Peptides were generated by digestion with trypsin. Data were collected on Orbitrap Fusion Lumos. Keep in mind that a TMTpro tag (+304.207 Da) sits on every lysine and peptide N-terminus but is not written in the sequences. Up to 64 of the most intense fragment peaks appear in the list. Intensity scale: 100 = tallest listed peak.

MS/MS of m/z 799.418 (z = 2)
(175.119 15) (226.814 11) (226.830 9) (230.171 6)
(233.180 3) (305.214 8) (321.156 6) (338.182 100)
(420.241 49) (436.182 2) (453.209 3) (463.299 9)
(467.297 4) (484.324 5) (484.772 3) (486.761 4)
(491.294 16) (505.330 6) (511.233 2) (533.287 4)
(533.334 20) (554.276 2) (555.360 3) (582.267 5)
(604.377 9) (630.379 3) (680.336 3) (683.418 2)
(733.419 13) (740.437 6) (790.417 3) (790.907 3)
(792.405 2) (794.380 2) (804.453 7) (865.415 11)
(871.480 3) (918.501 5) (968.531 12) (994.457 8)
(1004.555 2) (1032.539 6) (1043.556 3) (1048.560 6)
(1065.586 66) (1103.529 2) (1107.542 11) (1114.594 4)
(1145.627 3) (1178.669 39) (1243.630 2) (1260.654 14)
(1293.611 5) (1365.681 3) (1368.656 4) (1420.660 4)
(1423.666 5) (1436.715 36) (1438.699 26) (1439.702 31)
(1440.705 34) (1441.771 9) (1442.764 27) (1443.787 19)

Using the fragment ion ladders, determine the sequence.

A neutral mass of 1596.821 Da follows from the precursor at m/z 799.418 with charge 2+.

y ions: C-terminus first, starting mass water plus a proton (19.018):
y1 175.119: +156.101 = R
y2 338.182: +163.063 = Y
y3 453.209: +115.027 = D
y5 680.336: +227.127 = a gap (could be A + R, or L/I + N, or Q + V, in either order)
y6 794.380: +114.044 = N
y7 865.415: +71.035 = A
y8 994.457: +129.042 = E
y9 1107.542: +113.085 = L/I
Taking the last y ion from MH+ leaves 490.29 = W with the terminal +304.21

Starting from a proton (1.007), the b series reads from the N-terminus:
b1 491.294: +490.287 = W with the terminal +304.21
b2 604.377: +113.083 = L/I
b3 733.419: +129.042 = E
b4 804.453: +71.034 = A
b5 918.501: +114.048 = N
b6 1032.539: +114.038 = N
b7 1145.627: +113.088 = L/I
b8 1260.654: +115.027 = D
How far from the last b ion to MH+ minus water? 319.16 = a gap (could be R + Y, in either order)

With a calculated mass of 1596.822 Da, WLEANNIDYR is the matched peptide. Caveat: nothing in these steps tells L from I.

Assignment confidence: 99%
Fragment assignments: 175.119 -> y(1), 338.182 -> y(2), 453.209 -> y(3), 680.336 -> y(5), 794.380 -> y(6), 865.415 -> y(7), 994.457 -> y(8), 1107.542 -> y(9), 554.276 -> y(9)(2+), 491.294 -> b(1), 604.377 -> b(2), 733.419 -> b(3), 804.453 -> b(4), 918.501 -> b(5), 1032.539 -> b(6), 1145.627 -> b(7), 1260.654 -> b(8), 321.156 -> y(2)-17, 436.182 -> y(3)-17, 1243.630 -> b(8)-17, 463.299 -> a(1), 790.417 -> precursor-18(2+), 790.907 -> precursor-17(2+), 305.214 -> intact tag
Probable second peptide in the scan: DIPPMGGAAPLVR, 2+, precursor 799.46. Ions: 484.324 -> y(4), 555.360 -> y(5), 630.379 -> b(3), 683.418 -> y(7), 740.437 -> y(8), 871.480 -> y(9), 968.531 -> y(10), 1043.556 -> b(8), 1065.586 -> y(11), 1114.594 -> b(9), 1178.669 -> y(12)